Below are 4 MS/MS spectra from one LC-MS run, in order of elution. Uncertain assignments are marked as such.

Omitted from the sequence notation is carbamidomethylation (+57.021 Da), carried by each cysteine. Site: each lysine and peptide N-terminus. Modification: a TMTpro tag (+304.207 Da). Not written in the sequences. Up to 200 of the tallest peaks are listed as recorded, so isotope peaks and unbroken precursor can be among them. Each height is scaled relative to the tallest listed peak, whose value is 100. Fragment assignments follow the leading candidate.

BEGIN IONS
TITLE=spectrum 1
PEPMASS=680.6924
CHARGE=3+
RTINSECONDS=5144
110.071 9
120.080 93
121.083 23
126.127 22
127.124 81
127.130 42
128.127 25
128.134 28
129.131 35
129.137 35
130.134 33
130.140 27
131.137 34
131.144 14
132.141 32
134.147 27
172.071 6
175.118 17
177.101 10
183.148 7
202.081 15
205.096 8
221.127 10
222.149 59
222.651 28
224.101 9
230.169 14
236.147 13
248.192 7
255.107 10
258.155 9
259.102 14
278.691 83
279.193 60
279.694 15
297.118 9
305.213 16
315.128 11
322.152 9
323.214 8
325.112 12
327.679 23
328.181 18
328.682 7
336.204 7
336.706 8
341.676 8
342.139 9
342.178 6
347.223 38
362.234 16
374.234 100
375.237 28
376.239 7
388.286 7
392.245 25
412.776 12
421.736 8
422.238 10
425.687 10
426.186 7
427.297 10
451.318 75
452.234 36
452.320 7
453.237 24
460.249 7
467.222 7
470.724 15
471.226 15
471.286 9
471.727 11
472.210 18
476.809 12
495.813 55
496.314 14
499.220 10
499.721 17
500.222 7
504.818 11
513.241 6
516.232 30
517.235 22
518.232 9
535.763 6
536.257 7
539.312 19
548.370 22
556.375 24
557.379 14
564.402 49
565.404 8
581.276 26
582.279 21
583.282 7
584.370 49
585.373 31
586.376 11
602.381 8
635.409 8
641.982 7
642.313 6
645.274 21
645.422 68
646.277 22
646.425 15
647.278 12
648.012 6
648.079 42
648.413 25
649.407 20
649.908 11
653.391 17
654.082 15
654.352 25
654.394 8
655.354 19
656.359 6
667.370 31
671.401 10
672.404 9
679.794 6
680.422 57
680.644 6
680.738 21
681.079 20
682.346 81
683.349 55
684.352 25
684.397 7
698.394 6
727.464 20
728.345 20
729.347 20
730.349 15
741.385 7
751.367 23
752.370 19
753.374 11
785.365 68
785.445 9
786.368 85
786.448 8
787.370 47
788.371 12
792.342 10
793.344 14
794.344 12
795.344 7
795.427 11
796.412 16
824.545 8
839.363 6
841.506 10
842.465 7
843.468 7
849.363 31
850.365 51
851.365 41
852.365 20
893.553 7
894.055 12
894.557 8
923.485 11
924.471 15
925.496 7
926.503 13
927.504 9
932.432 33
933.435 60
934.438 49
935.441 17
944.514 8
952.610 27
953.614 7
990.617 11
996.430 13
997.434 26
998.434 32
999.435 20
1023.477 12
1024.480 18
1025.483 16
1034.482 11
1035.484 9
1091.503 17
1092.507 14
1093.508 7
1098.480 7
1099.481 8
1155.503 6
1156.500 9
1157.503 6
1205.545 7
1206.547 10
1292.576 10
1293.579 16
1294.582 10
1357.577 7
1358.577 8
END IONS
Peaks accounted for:
120.080 → imm. F
127.124 → reporter ion
451.318 → y1
564.402 → y2
127.130 → reporter ion
129.131 → reporter ion
129.137 → reporter ion
131.137 → reporter ion
130.134 → reporter ion
132.141 → reporter ion
667.370 → b3
128.134 → reporter ion
130.140 → reporter ion
134.147 → reporter ion
392.245 → b1
128.127 → reporter ion
121.083 → imm. F M+1
126.127 → reporter ion
727.464 → y3
539.312 → b2
796.412 → b4
305.213 → intact tag
924.471 → b5
131.144 → reporter ion
841.506 → y4
565.404 → y2 M+1
452.320 → y1 M+1
Peptide call: SFQQ[Deamidated]QM[Oxidation]QNYLK (moderate); alternatively SFQQQ[Deamidated]M[Oxidation]QNYLK (very weak); alternatively SFQQQM[Oxidation]Q[Deamidated]NYLK (very weak)
The doubt is over which residue is modified.

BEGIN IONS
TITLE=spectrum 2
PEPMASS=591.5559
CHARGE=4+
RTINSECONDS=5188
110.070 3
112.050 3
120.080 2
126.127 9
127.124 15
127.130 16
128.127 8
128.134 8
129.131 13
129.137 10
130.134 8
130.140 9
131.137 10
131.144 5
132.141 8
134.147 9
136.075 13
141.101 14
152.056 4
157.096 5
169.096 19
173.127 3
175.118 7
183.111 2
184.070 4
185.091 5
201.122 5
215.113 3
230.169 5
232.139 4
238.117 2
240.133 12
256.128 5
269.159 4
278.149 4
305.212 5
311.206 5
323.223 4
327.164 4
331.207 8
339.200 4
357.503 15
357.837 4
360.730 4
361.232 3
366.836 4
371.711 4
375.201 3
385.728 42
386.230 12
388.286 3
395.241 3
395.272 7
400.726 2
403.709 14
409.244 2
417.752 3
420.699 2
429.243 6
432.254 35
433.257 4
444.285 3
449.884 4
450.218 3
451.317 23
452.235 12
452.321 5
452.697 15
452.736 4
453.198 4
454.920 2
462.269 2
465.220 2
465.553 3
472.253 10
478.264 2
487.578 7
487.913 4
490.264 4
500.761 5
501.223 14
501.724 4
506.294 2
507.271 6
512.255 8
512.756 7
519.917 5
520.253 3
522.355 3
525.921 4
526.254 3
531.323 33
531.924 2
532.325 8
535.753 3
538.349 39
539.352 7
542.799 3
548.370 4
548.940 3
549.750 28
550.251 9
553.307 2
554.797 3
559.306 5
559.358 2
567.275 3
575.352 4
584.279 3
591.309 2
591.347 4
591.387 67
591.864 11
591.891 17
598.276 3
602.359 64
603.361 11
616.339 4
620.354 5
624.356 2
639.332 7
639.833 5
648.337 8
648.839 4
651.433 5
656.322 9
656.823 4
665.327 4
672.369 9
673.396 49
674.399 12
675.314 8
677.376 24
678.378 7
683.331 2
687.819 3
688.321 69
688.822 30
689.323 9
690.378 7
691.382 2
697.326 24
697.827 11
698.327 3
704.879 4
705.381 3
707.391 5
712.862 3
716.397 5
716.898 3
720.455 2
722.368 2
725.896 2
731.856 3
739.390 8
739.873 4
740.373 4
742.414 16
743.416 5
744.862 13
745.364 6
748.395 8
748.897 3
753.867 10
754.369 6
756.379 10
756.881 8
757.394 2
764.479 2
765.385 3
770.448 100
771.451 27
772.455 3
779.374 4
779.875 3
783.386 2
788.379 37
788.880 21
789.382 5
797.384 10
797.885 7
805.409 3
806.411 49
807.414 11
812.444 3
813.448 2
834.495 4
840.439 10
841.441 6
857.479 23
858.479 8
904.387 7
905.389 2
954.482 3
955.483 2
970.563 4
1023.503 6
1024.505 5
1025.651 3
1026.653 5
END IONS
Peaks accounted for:
770.448 → y8
688.321 → b9-H2O^2+
602.359 → y6
673.396 → y7
806.411 → b4-H3PO4
385.728 → y8^2+
788.379 → b11-H2O^2+
432.254 → y4
531.323 → y5
688.822 → b9-H2O^2+ M+1
549.750 → b6^2+
771.451 → y8 M+1
697.326 → b9^2+
857.479 → y9
788.880 → b11-H2O^2+ M+1
169.096 → PA internal
127.130 → reporter ion
452.697 → b4^2+
127.124 → reporter ion
501.223 → b5^2+
141.101 → PA-CO internal
403.709 → b4-H3PO4^2+
744.862 → b10-H2O^2+
129.131 → reporter ion
674.399 → y7 M+1
240.133 → PAA internal
386.230 → y8^2+ M+1
452.235 → b5-H3PO4^2+
807.414 → b4-H3PO4 M+1
697.827 → b9^2+ M+1
603.361 → y6 M+1
797.384 → b11^2+
129.137 → reporter ion
753.867 → b10^2+
131.137 → reporter ion
134.147 → reporter ion
550.251 → b6^2+ M+1
130.140 → reporter ion
689.323 → b9-H2O^2+ M+2
126.127 → reporter ion
532.325 → y5 M+1
130.134 → reporter ion
748.395 → b11-H3PO4^2+
648.337 → b9-H3PO4^2+
858.479 → y9 M+1
132.141 → reporter ion
128.127 → reporter ion
331.207 → y3
128.134 → reporter ion
175.118 → y1
797.885 → b11^2+ M+1
904.387 → b4
754.369 → b10^2+ M+1
429.243 → y9^2+
745.364 → b10-H2O^2+ M+1
789.382 → b11-H2O^2+ M+2
500.761 → b6-H3PO4^2+
256.128 → SPA internal
305.212 → intact tag
131.144 → reporter ion
157.096 → VG internal
201.122 → LS internal
185.091 → SP internal
339.200 → PAAV internal
490.264 → PPPPT internal
452.736 → b5-H3PO4^2+ M+1
501.724 → b5^2+ M+1
648.839 → b9-H3PO4^2+ M+1
433.257 → y4 M+1
232.139 → y2
327.164 → SPAA internal
453.198 → b4^2+ M+1
704.879 → b10-H3PO4^2+
970.563 → y10
173.127 → LS-CO internal
698.327 → b9^2+ M+2
705.381 → b10-H3PO4^2+ M+1
598.276 → b7^2+
748.897 → b11-H3PO4^2+ M+1
567.275 → b2
772.455 → y8 M+2
215.113 → y2-NH3
183.111 → LS-H2O internal
905.389 → b4 M+1
506.294 → PPPTL internal
238.117 → SPA-H2O internal
409.244 → PPTL internal
624.356 → y13-H2O^2+
Peptide call: M[Oxidation]DRT[Phospho]PPPPTLSPAAVTVGR (moderate)

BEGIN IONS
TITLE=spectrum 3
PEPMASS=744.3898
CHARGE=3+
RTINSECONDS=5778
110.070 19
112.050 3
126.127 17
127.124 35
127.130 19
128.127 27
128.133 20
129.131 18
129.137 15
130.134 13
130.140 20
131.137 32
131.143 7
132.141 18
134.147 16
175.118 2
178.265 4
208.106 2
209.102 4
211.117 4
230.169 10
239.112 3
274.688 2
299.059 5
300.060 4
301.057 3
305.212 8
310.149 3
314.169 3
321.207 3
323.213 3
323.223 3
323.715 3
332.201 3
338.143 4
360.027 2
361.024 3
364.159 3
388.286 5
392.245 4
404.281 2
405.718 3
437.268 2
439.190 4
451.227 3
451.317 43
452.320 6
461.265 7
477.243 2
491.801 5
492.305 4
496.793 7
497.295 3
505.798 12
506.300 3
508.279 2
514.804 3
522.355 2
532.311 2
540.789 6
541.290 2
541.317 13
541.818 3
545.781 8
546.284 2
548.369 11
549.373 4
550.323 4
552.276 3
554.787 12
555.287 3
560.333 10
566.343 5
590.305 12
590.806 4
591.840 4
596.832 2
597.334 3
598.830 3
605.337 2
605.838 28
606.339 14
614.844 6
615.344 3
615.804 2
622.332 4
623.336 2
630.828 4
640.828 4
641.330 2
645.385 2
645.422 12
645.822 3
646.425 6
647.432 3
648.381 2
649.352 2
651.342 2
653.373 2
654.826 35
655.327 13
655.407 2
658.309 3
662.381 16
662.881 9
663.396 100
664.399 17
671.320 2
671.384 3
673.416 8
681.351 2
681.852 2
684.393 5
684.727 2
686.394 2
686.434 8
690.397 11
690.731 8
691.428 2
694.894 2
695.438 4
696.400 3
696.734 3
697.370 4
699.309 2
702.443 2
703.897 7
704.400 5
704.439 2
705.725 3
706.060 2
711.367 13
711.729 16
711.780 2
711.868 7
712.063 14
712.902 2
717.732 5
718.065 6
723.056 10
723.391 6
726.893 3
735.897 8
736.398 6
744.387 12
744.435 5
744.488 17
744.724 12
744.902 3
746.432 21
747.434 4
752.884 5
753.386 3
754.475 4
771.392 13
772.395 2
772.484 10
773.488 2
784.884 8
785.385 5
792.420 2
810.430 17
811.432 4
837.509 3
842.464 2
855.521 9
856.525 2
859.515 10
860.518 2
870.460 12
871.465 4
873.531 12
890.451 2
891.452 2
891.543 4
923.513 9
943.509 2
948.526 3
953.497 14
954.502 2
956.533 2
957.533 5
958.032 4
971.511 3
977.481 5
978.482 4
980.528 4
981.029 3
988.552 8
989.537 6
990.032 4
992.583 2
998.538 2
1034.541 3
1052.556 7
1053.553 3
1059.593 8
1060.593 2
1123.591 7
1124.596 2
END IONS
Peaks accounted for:
663.396 → y3
451.317 → y1
127.124 → reporter ion
654.826 → b9^2+
131.137 → reporter ion
605.838 → b9-H3PO4^2+
128.127 → reporter ion
746.432 → y4-CH4SO
128.133 → reporter ion
130.140 → reporter ion
127.130 → reporter ion
110.070 → imm. H
132.141 → reporter ion
129.131 → reporter ion
126.127 → reporter ion
810.430 → y4
664.399 → y3 M+1
711.729 → p-H3PO4^3+
134.147 → reporter ion
662.381 → b10-H3PO4^2+
129.137 → reporter ion
712.063 → p-H3PO4^3+ M+1
606.339 → b9-H3PO4^2+ M+1
953.497 → b6-H2O
130.134 → reporter ion
771.392 → b4
711.367 → b10^2+
655.327 → b9^2+ M+1
541.317 → b8-H3PO4^2+
873.531 → b6-H3PO4
744.387 → p^3+
590.305 → b8^2+
870.460 → b5
744.724 → p^3+ M+1
554.787 → b7^2+
505.798 → b7-H3PO4^2+
859.515 → y5-CH4SO
723.056 → p-CH4SO^3+
772.484 → b5-H3PO4
560.333 → b3-H3PO4
923.513 → y5
662.881 → b10-H3PO4^2+ M+1
988.552 → y6-CH4SO
305.212 → intact tag
673.416 → b4-H3PO4
735.897 → b11-H3PO4^2+
1059.593 → y7-CH4SO
784.884 → b11^2+
545.781 → b7-H2O^2+
131.143 → reporter ion
461.265 → b2-H3PO4
711.868 → b10^2+ M+1
1123.591 → y7
1052.556 → y6
736.398 → b11-H3PO4^2+ M+1
452.320 → y1 M+1
723.391 → p-CH4SO^3+ M+1
566.343 → y2
785.385 → b11^2+ M+1
747.434 → y4-CH4SO M+1
590.806 → b8^2+ M+1
871.465 → b5 M+1
439.190 → THAE internal
211.117 → TH-CO internal
209.102 → HA internal
811.432 → y4 M+1
392.245 → b1
338.143 → HAE internal
630.828 → y8^2+
971.511 → b6
598.830 → y8-CH4SO^2+
541.818 → b8-H3PO4^2+ M+1
332.201 → y3^2+
555.287 → b7^2+ M+1
239.112 → TH internal
314.169 → AEL internal
405.718 → y4^2+
506.300 → b7-H3PO4^2+ M+1
658.309 → b3
310.149 → THA internal
1053.553 → y6 M+1
451.227 → HAEL internal
1034.541 → y6-H2O
645.822 → b9-H2O^2+
649.352 → y9-CH4SO^2+
954.502 → b6-H2O M+1
1060.593 → y7-CH4SO M+1
860.518 → y5-CH4SO M+1
773.488 → b5-H3PO4 M+1
792.420 → y4-H2O
1124.596 → y7 M+1
943.509 → a6
681.351 → y9^2+
842.464 → a5
681.852 → y9^2+ M+1
772.395 → b4 M+1
546.284 → b7-H2O^2+ M+1
645.385 → y3-H2O
Peptide call: SS[Phospho]VLVTHAELM[Oxidation]PDK (moderate); alternatively S[Phospho]SVLVTHAELM[Oxidation]PDK (very weak)
The doubt is over which residue is modified.

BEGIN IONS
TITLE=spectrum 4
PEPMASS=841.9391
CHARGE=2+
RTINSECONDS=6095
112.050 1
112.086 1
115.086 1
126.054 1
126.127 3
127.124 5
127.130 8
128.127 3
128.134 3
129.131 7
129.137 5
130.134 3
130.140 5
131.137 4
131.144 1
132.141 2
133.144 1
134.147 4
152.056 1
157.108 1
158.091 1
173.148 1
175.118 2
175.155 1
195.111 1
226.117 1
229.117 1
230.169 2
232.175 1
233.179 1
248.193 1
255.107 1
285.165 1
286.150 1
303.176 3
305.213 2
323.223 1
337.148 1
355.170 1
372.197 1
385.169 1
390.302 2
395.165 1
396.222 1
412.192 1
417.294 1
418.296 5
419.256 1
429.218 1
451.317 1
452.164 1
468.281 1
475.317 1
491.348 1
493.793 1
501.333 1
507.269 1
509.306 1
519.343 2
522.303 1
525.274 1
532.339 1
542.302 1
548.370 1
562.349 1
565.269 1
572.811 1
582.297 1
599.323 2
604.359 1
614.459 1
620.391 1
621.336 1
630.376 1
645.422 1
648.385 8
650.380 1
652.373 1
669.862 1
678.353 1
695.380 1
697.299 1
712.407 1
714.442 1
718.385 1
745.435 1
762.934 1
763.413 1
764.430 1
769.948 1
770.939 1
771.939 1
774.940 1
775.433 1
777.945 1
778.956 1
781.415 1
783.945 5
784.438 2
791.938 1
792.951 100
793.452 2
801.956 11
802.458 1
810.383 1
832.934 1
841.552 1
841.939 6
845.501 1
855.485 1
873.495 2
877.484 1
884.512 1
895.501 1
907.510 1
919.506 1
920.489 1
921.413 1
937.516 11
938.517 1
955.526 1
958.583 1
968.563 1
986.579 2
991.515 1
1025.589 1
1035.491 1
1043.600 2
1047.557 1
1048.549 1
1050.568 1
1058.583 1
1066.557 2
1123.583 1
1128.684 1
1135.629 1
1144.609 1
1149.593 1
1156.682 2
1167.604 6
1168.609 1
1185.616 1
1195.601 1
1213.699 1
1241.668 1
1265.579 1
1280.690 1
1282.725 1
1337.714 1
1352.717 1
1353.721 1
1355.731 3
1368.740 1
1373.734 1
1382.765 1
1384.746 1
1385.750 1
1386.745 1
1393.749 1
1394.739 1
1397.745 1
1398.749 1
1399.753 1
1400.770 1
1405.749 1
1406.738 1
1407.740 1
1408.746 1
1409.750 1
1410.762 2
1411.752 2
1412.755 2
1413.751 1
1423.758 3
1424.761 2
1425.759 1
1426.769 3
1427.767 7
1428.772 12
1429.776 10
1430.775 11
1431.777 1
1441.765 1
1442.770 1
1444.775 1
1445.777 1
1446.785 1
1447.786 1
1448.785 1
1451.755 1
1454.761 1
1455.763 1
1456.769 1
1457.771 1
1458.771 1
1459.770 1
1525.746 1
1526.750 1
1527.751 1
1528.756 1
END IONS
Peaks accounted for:
792.951 → p-H3PO4^2+
937.516 → y9-H3PO4
127.130 → reporter ion
648.385 → b3
129.131 → reporter ion
841.939 → p^2+
1167.604 → y11-H3PO4
418.296 → b1
127.124 → reporter ion
129.137 → reporter ion
130.140 → reporter ion
134.147 → reporter ion
131.137 → reporter ion
126.127 → reporter ion
128.134 → reporter ion
128.127 → reporter ion
303.176 → y2
130.134 → reporter ion
132.141 → reporter ion
873.495 → b5
986.579 → b6
175.118 → y1
519.343 → b2
1066.557 → y10-H3PO4
1156.682 → b8
305.213 → intact tag
599.323 → y6-H3PO4
390.302 → a1
1043.600 → b7
793.452 → p-H3PO4^2+ M+1
1282.725 → b10-H3PO4
131.144 → reporter ion
712.407 → y7-H3PO4
429.218 → y4-H3PO4
1035.491 → y9
832.934 → p-H2O^2+
620.391 → a3
630.376 → b3-H2O
226.117 → PQ internal
372.197 → y3-H3PO4
958.583 → a6
938.517 → y9-H3PO4 M+1
1213.699 → b9
1265.579 → y11
542.302 → y5-H3PO4
845.501 → a5
745.435 → b4
697.299 → y6
1128.684 → a8
810.383 → y7
158.091 → y1-NH3
286.150 → y2-NH3
509.306 → PQLGL internal
396.222 → PQLG internal
501.333 → b2-H2O
855.485 → b5-H2O
1025.589 → b7-H2O
285.165 → y2-H2O
491.348 → a2
1168.609 → y11-H3PO4 M+1
452.164 → y3-H2O
133.144 → reporter ion
968.563 → b6-H2O
921.413 → y8-NH3
112.086 → imm. R-NH3
157.108 → y1-H2O
Peptide call: LTEPQLGLGS[Phospho]QR (very strong)
Mods: phosphorylation on S10; Mass error: -5.3 ppm

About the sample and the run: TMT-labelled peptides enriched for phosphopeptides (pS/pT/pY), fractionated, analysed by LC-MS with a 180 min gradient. Sample details: fraction: 1. Proteins were digested with trypsin. Fragmentation = HCD.